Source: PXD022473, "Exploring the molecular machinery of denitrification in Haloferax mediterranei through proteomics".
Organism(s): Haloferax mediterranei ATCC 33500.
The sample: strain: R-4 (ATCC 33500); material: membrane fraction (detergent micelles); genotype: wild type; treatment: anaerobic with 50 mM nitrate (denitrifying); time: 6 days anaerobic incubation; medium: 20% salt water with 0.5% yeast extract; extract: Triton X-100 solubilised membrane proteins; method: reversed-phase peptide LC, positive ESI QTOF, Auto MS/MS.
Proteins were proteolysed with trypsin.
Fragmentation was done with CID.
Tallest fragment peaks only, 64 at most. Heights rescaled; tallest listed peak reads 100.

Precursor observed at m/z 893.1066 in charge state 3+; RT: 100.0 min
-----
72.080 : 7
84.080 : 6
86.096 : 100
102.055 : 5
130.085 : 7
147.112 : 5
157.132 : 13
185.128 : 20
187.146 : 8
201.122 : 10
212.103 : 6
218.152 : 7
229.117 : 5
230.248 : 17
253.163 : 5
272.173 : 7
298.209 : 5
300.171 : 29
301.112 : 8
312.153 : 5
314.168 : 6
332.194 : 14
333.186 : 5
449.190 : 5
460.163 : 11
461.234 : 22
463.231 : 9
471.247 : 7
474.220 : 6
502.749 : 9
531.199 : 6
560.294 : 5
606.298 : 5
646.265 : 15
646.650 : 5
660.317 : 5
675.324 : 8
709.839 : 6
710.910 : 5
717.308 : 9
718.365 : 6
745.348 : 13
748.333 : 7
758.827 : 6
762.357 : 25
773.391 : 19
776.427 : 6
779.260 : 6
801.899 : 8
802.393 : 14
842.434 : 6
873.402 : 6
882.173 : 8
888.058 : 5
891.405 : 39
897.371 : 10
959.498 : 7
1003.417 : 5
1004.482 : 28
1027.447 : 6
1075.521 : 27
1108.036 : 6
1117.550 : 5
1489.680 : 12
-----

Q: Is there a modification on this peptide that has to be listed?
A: None to report.

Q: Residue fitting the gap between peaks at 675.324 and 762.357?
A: They sit 87.033 apart, and that matches serine (S) (residue mass 87.032).

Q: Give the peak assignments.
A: y1 at 147.112, y2 at 218.152, y3 at 332.194, y4 at 461.234, y6 at 675.324, y7 at 762.357, y8 at 891.405, y9 at 1004.482, y9++ at 502.749, y10 at 1075.521, y22++ at 1108.036, b2 at 300.171, b3 at 463.231, b4 at 560.294, b6 at 773.391, b8 at 959.498, b10 at 1117.550, b14 at 1489.680, y1-NH3 at 130.085, y2-NH3 at 201.122, y7-NH3 at 745.348, y8-H2O at 873.402, b7-H2O at 842.434, a2 at 272.173, internal AI-CO at 157.132, internal AI at 185.128, internal PN at 212.103, internal VE at 229.117, internal IAI at 298.209, internal AIE at 314.168, imm(V) at 72.080, imm(K-NH3) at 84.080, imm(L/I) at 86.096, imm(E) at 102.055

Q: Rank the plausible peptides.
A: LWYPNVSVSAEDGAIAIESDVENAK
Reliability: very strong, 99%

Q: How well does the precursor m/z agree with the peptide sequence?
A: Theory gives m/z 893.1046; the error is then +2.3 ppm.

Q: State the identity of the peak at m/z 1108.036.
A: The peak at m/z 1108.036 is assigned to y22++, which represents the last 22 residues (PNVSVSAEDGAIAIESDVENAK), charge 2+.